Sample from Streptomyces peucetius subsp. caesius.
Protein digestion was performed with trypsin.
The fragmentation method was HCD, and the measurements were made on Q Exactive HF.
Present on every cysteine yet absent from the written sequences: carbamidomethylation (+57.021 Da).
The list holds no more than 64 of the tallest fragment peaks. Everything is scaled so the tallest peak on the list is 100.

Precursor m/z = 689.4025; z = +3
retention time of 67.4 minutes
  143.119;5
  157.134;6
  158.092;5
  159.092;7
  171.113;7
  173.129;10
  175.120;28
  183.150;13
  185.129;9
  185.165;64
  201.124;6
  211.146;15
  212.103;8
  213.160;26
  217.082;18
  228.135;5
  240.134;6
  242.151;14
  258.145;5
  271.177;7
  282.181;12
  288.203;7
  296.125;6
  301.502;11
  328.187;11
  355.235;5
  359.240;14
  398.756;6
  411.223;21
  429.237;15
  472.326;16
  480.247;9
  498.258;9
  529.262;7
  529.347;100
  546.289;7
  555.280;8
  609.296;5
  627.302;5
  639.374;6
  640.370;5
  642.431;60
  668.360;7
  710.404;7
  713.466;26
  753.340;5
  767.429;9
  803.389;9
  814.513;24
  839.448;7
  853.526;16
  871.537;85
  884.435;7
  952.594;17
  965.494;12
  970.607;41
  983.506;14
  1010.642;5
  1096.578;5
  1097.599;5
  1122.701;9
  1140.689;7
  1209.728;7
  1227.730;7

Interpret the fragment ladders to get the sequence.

The precursor has m/z 689.4025 and charge 3+, which gives a neutral mass of 2065.186 Da.

y-ion series, C-terminus onward, starting at 19.018 (water plus a proton):
y1 175.120: +156.102 = R
y2 288.203: +113.083 = L/I
y3 359.240: +71.037 = A
y4 472.326: +113.086 = L/I
y5 529.347: +57.021 = G
y6 642.431: +113.084 = L/I
y7 713.466: +71.035 = A
y8 814.513: +101.047 = T
y9 871.537: +57.024 = G
y10 970.607: +99.070 = V
y ion 1227.730: +257.123 = perhaps A + W, or E + K (order unknown)
Whole peptide (MH+) minus the last y ion: 838.46 = a gap of unknown composition

From the N-terminus, the b series, with one proton (1.007) as its origin:
b2 213.160: +212.153 = perhaps L/I + V (order unknown)
b3 328.187: +115.027 = D
b4 429.237: +101.050 = T
b6 639.374: +210.137 = perhaps L/I + P (order unknown)
b7 710.404: +71.030 = A
b8 839.448: +129.044 = E
b10 983.506: +144.058 = perhaps G + S (order unknown)
b11 1096.578: +113.072 = L/I

These steps get as far as <212.153>DT<210.137>AE<144.058>LVGTALGLALR, leaving the gaps open. L is written for L/I.

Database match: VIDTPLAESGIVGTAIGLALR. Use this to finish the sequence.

212.153: VI, 212.152 by calculation
210.137: PL, 210.137 by calculation
144.058: SG, 144.053 by calculation
Whole peptide: calculated 2065.178 Da, measured 2065.186.

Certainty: confident, 99%
Matched peaks:
m/z 143.119: internal GI-28
m/z 157.134: internal LA-28
m/z 158.092: y1-17
m/z 171.113: internal GI
m/z 175.120: y1
m/z 183.150: internal PL-28
m/z 185.129: internal LA
m/z 185.165: a2
m/z 211.146: internal PL
m/z 213.160: b2
m/z 217.082: internal DT
m/z 240.134: internal SGI-18
m/z 242.151: internal AIG
m/z 258.145: internal SGI
m/z 271.177: y2-17
m/z 282.181: internal PLA
m/z 288.203: y2
m/z 328.187: b3
m/z 355.235: internal AIGL
m/z 359.240: y3
m/z 398.756: y8-18^2
m/z 411.223: b4-18
m/z 429.237: b4
m/z 472.326: y4
m/z 498.258: internal PLAES
m/z 529.347: y5
m/z 555.280: internal PLAESG
m/z 639.374: b6
m/z 642.431: y6
m/z 710.404: b7
m/z 713.466: y7
m/z 814.513: y8
m/z 839.448: b8
m/z 853.526: y9-18
m/z 871.537: y9
m/z 952.594: y10-18
m/z 965.494: b10-18
m/z 970.607: y10
m/z 983.506: b10
m/z 1096.578: b11
m/z 1122.701: y12-18
m/z 1209.728: y13-18
m/z 1227.730: y13